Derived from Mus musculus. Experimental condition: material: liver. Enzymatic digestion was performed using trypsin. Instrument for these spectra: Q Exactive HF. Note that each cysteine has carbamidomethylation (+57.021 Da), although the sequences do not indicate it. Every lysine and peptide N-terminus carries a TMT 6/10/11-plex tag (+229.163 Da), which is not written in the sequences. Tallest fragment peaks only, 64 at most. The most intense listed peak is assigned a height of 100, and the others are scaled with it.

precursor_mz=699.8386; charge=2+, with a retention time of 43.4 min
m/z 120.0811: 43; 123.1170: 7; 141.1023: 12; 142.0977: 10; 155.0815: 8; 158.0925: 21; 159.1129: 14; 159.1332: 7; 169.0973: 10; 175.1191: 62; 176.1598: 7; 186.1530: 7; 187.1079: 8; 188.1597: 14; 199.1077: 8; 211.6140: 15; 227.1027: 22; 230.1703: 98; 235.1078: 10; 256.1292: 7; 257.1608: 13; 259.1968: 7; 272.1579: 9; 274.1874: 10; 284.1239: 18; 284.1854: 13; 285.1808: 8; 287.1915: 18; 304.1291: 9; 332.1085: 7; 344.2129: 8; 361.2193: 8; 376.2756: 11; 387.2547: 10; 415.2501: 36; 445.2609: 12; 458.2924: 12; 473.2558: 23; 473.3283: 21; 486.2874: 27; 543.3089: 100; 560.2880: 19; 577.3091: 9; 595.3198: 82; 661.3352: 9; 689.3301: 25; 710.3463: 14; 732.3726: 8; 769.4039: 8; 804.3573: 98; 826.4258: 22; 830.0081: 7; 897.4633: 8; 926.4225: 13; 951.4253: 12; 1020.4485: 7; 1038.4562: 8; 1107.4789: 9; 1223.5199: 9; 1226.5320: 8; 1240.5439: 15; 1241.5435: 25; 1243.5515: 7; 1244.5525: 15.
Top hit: GGESEDFSSVR (99%)
Backbone bonds with an ion: 10 of 10
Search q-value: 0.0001
Protein's organism: Mus musculus
Fragment matches:
m/z 120.0811: 43 [imm. F]; 123.1170: 7 [n/a]; 141.1023: 12 [n/a]; 142.0977: 10 [n/a]; 155.0815: 8 [n/a]; 158.0925: 21 [y1-NH3]; 159.1129: 14 [int SV-CO]; 159.1332: 7 [n/a]; 169.0973: 10 [int SV-H2O]; 175.1191: 62 [y1]; 176.1598: 7 [n/a]; 186.1530: 7 [n/a]; 187.1079: 8 [int SV]; 188.1597: 14 [n/a]; 199.1077: 8 [n/a]; 211.6140: 15 [n/a]; 227.1027: 22 [n/a]; 230.1703: 98 [cleaved tag]; 235.1078: 10 [int FS]; 256.1292: 7 [n/a]; 257.1608: 13 [y2-NH3]; 259.1968: 7 [a1]; 272.1579: 9 [n/a]; 274.1874: 10 [y2]; 284.1239: 18 [n/a]; 284.1854: 13 [n/a]; 285.1808: 8 [n/a]; 287.1915: 18 [b1]; 304.1291: 9 [n/a]; 332.1085: 7 [int SED]; 344.2129: 8 [b2]; 361.2193: 8 [y3]; 376.2756: 11 [n/a]; 387.2547: 10 [n/a]; 415.2501: 36 [n/a]; 445.2609: 12 [a3]; 458.2924: 12 [n/a]; 473.2558: 23 [b3]; 473.3283: 21 [n/a]; 486.2874: 27 [n/a]; 543.3089: 100 [n/a]; 560.2880: 19 [b4]; 577.3091: 9 [y5-H2O]; 595.3198: 82 [y5]; 661.3352: 9 [a5]; 689.3301: 25 [b5]; 710.3463: 14 [y6]; 732.3726: 8 [n/a]; 769.4039: 8 [n/a]; 804.3573: 98 [b6]; 826.4258: 22 [n/a]; 830.0081: 7 [n/a]; 897.4633: 8 [n/a]; 926.4225: 13 [y8]; 951.4253: 12 [b7]; 1020.4485: 7 [b8-H2O]; 1038.4562: 8 [b8]; 1107.4789: 9 [b9-H2O]; 1223.5199: 9 [n/a]; 1226.5320: 8 [n/a]; 1240.5439: 15 [n/a]; 1241.5435: 25 [n/a]; 1243.5515: 7 [n/a]; 1244.5525: 15 [n/a].